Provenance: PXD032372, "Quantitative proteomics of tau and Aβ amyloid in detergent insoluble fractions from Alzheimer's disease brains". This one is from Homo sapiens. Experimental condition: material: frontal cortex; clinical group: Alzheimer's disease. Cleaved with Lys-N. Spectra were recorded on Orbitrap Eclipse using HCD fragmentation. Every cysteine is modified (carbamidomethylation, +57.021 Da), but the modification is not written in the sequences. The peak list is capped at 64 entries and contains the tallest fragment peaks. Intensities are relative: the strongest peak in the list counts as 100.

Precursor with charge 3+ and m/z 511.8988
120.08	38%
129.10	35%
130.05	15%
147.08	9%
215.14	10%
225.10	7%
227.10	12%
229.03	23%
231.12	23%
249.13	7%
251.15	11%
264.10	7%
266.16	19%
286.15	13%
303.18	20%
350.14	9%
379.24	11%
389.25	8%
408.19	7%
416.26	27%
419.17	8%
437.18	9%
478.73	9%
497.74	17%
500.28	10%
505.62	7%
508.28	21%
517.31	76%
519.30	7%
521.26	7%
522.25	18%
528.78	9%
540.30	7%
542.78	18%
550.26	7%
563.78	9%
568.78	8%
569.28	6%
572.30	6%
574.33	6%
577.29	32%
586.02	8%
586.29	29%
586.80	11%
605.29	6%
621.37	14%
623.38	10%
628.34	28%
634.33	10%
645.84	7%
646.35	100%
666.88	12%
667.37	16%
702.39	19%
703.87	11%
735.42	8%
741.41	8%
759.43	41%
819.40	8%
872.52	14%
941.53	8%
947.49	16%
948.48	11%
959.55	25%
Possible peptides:
- KRM(ox)AGTAFDFENM (toss-up)
Measured neutral mass: 1532.675 Da
Identified fragments: 120.08: immonium F | 264.10: y2 | 497.74: b9++
Likely co-fragmented peptide: KHLEINPDHSIIETLRQ [z=4] - 147.08: y1 | 266.16: b2 | 303.18: y2 | 379.24: b3 | 416.26: y3 | 517.31: y4 | 646.35: y5 | 735.42: b6 | 872.52: y7 | 947.49: b8 | 959.55: y8